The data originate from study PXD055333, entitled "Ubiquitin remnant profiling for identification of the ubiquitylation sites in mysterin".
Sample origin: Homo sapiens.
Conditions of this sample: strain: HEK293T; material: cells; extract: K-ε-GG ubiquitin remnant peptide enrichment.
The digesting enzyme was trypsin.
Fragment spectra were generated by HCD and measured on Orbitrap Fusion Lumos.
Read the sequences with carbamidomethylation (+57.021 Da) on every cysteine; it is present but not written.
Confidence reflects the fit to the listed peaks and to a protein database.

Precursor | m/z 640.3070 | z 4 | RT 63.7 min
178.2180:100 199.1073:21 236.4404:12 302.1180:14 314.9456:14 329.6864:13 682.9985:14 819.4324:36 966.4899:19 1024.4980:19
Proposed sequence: TPSPEPVDKDFYSEFGNK(gg)TTGK [tentative]
Assigned peaks:
178.2180 100 ?
199.1073 21 b2
236.4404 12 ?
302.1180 14 ?
314.9456 14 ?
329.6864 13 ?
682.9985 14 y17+++
819.4324 36 y7
966.4899 19 y8
1024.4980 19 ?